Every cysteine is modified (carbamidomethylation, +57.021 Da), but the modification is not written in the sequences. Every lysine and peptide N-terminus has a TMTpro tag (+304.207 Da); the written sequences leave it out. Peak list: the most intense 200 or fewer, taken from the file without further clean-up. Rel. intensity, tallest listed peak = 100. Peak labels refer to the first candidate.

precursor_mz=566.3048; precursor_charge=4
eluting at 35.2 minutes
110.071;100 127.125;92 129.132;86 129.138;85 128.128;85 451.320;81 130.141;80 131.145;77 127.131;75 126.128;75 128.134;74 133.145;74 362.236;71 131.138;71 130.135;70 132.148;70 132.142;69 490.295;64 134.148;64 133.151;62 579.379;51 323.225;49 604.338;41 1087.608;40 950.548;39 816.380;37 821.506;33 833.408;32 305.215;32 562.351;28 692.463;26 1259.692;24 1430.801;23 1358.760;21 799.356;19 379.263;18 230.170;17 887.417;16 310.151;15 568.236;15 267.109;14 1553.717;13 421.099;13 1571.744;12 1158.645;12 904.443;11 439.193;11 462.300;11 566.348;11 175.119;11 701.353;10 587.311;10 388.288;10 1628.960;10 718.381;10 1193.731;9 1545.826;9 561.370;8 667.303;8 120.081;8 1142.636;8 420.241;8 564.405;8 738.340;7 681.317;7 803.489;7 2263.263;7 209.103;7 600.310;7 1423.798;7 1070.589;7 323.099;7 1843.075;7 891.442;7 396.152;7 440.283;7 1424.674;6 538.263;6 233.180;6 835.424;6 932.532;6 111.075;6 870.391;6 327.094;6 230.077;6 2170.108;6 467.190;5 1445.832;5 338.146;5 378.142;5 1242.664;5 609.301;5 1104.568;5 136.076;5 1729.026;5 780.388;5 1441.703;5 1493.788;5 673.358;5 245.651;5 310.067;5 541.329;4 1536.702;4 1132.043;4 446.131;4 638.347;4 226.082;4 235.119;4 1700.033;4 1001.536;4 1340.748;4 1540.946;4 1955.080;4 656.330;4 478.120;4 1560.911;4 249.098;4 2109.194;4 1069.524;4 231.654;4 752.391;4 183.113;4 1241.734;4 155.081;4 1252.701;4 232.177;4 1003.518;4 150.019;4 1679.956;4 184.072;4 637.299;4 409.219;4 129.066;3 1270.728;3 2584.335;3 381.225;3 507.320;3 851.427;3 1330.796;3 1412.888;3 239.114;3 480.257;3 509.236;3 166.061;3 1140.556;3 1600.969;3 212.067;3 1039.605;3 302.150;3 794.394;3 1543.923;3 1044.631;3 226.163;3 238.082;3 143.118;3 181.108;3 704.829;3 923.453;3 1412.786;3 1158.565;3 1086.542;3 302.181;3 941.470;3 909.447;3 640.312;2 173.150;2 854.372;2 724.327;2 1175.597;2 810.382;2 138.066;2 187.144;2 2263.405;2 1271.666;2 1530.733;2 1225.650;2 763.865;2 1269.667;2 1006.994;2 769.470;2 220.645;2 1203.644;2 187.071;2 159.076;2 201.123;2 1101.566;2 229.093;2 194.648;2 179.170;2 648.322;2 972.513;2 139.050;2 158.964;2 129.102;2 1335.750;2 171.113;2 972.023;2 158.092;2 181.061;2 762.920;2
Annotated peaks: y1 = 451.320, y1^2+ = 226.163, y2 = 579.379, y3 = 692.463, y4 = 821.506, y5 = 950.548, y6 = 1087.608, y7 = 1158.645, y8 = 1259.692, y9 = 1358.760, b1 = 362.236, b2 = 490.295, b3 = 604.338, b4 = 718.381, b5 = 833.408, b6 = 904.443, b7 = 1003.518, b8 = 1104.568, b9 = 1175.597, b11 = 1441.703, y2-18 = 561.370, y2-17 = 562.351, y4-18 = 803.489, y5-18 = 932.532, y6-17 = 1070.589, y8-17 = 1242.664, y9-18 = 1340.748, b3-17 = 587.311, b4-17 = 701.353, b5-17 = 816.380, b6-17 = 887.417, b8-18 = 1086.542, b9-17 = 1158.565, b10-17^2+ = 648.322, b11-17 = 1424.674, b12-17 = 1553.717, a2 = 462.300, internal-AV-28 = 143.118, internal-DA-28 = 159.076, internal-AV = 171.113, internal-AH-28 = 181.108, internal-VT-18 = 183.113, internal-DA = 187.071, internal-VT = 201.123, internal-AH = 209.103, internal-NN = 229.093, internal-ND = 230.077, internal-HE-28 = 239.114, internal-HE-18 = 249.098, internal-HE = 267.109, internal-TAH = 310.151, internal-AHE = 338.146, internal-HEE-18 = 378.142, internal-HEE = 396.152, internal-VTAH = 409.219, internal-TAHE = 439.193, internal-AHEE = 467.190, internal-HEEI = 509.236, imm H = 110.071, intact tag = 305.215, tag reporter = 126.128, tag reporter = 127.125, tag reporter = 127.131, tag reporter = 128.128, tag reporter = 128.134, tag reporter = 129.132, tag reporter = 129.138, tag reporter = 130.135, tag reporter = 130.141, tag reporter = 131.138, tag reporter = 131.145, tag reporter = 132.142, tag reporter = 132.148, tag reporter = 133.145, tag reporter = 133.151, tag reporter = 134.148, imm H isotope = 111.075
Possible identities:
* GQNNDAVTAHEEIQK (99%)
Formula: C83[13C]14H158N24[15N]4O33
Calculated mass: 2261.1897 Da
Precursor error: +0.2 ppm
Backbone bonds with an ion: 14 of 14
Protein: Zinc finger FYVE domain-containing protein 16 (Zfyve16, D4ADF6)
Location: 417-431
Protein's organism: Rattus norvegicus
Measured neutral mass: 2261.190 Da
Order not fixed by the main ion series: none

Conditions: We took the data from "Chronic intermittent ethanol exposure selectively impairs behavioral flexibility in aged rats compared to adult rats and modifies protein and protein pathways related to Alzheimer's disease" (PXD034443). The sample originates from Rattus norvegicus. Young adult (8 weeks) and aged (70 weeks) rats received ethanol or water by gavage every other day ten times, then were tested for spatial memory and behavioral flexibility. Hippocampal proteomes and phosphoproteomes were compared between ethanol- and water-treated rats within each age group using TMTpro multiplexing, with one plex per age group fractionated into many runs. The sample: material: hippocampus; time: young adult (8 weeks old at start); tmt mix: ethanol gavage and water gavage rats; fraction: 13. Digestion enzyme: trypsin. Acquisition instrument: Q Exactive HF.